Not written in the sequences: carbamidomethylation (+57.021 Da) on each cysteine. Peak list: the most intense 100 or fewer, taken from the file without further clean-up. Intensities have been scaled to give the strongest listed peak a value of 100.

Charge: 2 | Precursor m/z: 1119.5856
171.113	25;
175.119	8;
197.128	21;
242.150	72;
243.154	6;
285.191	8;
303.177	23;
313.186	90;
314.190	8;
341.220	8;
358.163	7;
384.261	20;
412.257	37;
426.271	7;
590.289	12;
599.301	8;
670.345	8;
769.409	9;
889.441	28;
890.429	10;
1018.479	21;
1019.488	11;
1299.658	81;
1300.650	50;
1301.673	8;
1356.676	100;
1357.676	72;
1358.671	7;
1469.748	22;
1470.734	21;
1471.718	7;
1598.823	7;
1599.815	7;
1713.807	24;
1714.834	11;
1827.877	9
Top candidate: AVAAVIDELGPAIEGLEASEQR (99%)
Modifications: none | Elemental formula: C96H160N26O35 | Calculated mass: 2237.1539 Da | Precursor mass error: +1.2 ppm | Neutral mass: 2237.157 Da | Order not fixed by the main ion series: A1-V2, I6-E8, P11-I13, G15-E17, A18-E20
Annotated peaks: 171.113 b2, 175.119 y1, 242.150 b3, 243.154 b3 isotope, 285.191 a4, 303.177 y2, 313.186 b4, 314.190 b4 isotope, 341.220 VAAV internal, 358.163 IDE internal, 384.261 a5, 412.257 b5, 590.289 y5, 769.409 b8, 889.441 y8, 1018.479 y9, 1019.488 y9 isotope, 1299.658 y12, 1356.676 y13, 1357.676 y13 isotope, 1358.671 y13 2nd isotope, 1469.748 y14

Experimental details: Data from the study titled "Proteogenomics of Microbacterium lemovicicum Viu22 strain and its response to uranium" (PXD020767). The biological material was derived from Microbacterium sp. LEw-1055. Sample details: strain: Viu22. Digested with trypsin. Mass spectrometer used: Q Exactive HF.